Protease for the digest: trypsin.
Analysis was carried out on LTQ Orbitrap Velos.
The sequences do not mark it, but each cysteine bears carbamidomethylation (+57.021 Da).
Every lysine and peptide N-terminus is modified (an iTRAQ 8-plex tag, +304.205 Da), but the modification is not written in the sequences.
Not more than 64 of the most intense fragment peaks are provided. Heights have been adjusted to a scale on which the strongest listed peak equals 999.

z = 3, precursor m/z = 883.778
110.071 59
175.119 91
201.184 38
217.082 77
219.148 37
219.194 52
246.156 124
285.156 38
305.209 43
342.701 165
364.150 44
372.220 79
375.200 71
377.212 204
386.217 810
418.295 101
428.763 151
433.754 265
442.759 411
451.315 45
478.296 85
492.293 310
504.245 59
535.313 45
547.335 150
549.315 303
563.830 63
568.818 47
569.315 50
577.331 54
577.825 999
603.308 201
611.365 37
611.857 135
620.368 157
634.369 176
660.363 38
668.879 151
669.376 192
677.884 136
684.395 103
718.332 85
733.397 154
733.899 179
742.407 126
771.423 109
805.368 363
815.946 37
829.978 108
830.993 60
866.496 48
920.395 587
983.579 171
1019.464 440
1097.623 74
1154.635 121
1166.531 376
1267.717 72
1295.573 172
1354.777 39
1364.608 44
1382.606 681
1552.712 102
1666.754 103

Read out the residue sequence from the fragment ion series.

The 3+ precursor ion, m/z 883.778, has neutral mass 2648.312 Da.

y series, read from the C-terminus, beginning at water plus a proton (19.018):
y1 175.119: +156.101 = R
y2 246.156: +71.037 = A
y3 375.200: +129.044 = E
y4 504.245: +129.045 = E
y5 603.308: +99.063 = V
y6 718.332: +115.024 = D
y7 805.368: +87.036 = S
y8 920.395: +115.027 = D
y9 1019.464: +99.069 = V
y10 1166.531: +147.067 = F
y11 1295.573: +129.042 = E
y12 1382.606: +87.033 = S
y14 1552.712: +170.106 = a gap, perhaps A + V, or G + L/I
y15 1666.754: +114.042 = N
The whole peptide (MH+) lies 982.57 above the last y ion, matching an unassigned stretch

b series, N-terminal residue first, counted from a proton (1.007):
b1 418.295: +417.288 = L/I with the terminal +304.21
b2 547.335: +129.040 = E
b3 684.395: +137.060 = H
b4 771.423: +87.028 = S
b6 983.579: +212.156 = a gap, perhaps L/I + V
b7 1097.623: +114.044 = N
b8 1154.635: +57.012 = G
b9 1267.717: +113.082 = L/I

Partial sequence: LEHS<gap 212.156>NGLSEFVDSDVEEAR. I and L are not distinguished.

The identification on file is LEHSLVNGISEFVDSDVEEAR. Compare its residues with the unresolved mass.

Gap 212.156 -> LV (212.152)
Its calculated mass is 2648.324 Da, and the precursor gives 2648.312.

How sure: secure
Explained peaks:
H immonium 110.071
y_1 175.119
int. SE 217.082
y_2 246.156
int. NGI 285.156
b_3^2 342.701
int. SEF 364.150
y_3 375.200
b_4-18^2 377.212
b_4^2 386.217
b_1 418.295
b_5-18^2 433.754
b_5^2 442.759
b_6^2 492.293
y_4 504.245
b_2 547.335
b_7^2 549.315
b_8-18^2 568.818
b_8-17^2 569.315
b_8^2 577.825
y_5 603.308
b_9^2 634.369
b_10-18^2 668.879
b_10-17^2 669.376
b_10^2 677.884
b_3 684.395
y_6 718.332
b_11-18^2 733.397
b_11-17^2 733.899
b_11^2 742.407
b_4 771.423
y_7 805.368
b_12^2 815.946
b_5-18 866.496
y_8 920.395
b_6 983.579
y_9 1019.464
b_7 1097.623
b_8 1154.635
y_10 1166.531
b_9 1267.717
y_11 1295.573
b_10 1354.777
y_12-18 1364.608
y_12 1382.606
y_14 1552.712
y_15 1666.754